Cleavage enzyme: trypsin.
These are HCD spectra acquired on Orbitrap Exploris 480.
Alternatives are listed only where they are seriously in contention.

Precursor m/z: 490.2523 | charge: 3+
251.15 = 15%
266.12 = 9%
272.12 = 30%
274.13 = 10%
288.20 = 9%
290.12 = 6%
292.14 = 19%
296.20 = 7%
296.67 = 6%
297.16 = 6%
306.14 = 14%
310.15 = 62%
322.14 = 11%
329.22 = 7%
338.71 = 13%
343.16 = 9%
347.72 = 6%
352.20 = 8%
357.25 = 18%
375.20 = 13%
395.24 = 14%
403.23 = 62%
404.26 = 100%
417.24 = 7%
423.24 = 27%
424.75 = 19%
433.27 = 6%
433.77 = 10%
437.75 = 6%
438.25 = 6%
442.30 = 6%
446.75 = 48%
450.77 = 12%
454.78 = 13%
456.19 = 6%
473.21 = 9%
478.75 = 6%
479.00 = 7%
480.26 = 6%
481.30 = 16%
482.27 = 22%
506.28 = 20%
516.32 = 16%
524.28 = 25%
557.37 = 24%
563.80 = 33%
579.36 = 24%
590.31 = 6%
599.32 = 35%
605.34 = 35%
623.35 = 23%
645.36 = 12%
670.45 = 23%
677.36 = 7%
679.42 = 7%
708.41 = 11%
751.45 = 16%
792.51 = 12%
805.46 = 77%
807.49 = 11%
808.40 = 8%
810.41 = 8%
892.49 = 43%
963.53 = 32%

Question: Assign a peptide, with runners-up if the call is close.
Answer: GDVAYASPEYLRK (secure)

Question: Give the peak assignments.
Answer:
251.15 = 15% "unassigned"
266.12 = 9% "unassigned"
272.12 = 30% "b3"
274.13 = 10% "unassigned"
288.20 = 9% "unassigned"
290.12 = 6% "unassigned"
292.14 = 19% "unassigned"
296.20 = 7% "unassigned"
296.67 = 6% "unassigned"
297.16 = 6% "unassigned"
306.14 = 14% "internal AYA"
310.15 = 62% "unassigned"
322.14 = 11% "internal YAS"
329.22 = 7% "unassigned"
338.71 = 13% "unassigned"
343.16 = 9% "b4"
347.72 = 6% "unassigned"
352.20 = 8% "unassigned"
357.25 = 18% "unassigned"
375.20 = 13% "unassigned"
395.24 = 14% "unassigned"
403.23 = 62% "y6 2+"
404.26 = 100% "unassigned"
417.24 = 7% "unassigned"
423.24 = 27% "unassigned"
424.75 = 19% "unassigned"
433.27 = 6% "unassigned"
433.77 = 10% "unassigned"
437.75 = 6% "y7-H2O 2+"
438.25 = 6% "y7-H2O 2+ iso1"
442.30 = 6% "unassigned"
446.75 = 48% "y7 2+"
450.77 = 12% "unassigned"
454.78 = 13% "unassigned"
456.19 = 6% "unassigned"
473.21 = 9% "unassigned"
478.75 = 6% "unassigned"
479.00 = 7% "unassigned"
480.26 = 6% "unassigned"
481.30 = 16% "unassigned"
482.27 = 22% "y8 2+"
506.28 = 20% "unassigned"
516.32 = 16% "unassigned"
524.28 = 25% "unassigned"
557.37 = 24% "unassigned"
563.80 = 33% "y9 2+"
579.36 = 24% "y4"
590.31 = 6% "y10-H2O 2+"
599.32 = 35% "y10 2+"
605.34 = 35% "unassigned"
623.35 = 23% "unassigned"
645.36 = 12% "unassigned"
670.45 = 23% "unassigned"
677.36 = 7% "unassigned"
679.42 = 7% "unassigned"
708.41 = 11% "unassigned"
751.45 = 16% "unassigned"
792.51 = 12% "unassigned"
805.46 = 77% "y6"
807.49 = 11% "unassigned"
808.40 = 8% "unassigned"
810.41 = 8% "unassigned"
892.49 = 43% "y7"
963.53 = 32% "y8"

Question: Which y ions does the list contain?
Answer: y4, y6, y7, y8, y9 and y10.

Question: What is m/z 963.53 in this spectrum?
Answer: m/z 963.53 is assigned as y8, that is, the last 8 residues (ASPEYLRK), charge 1+.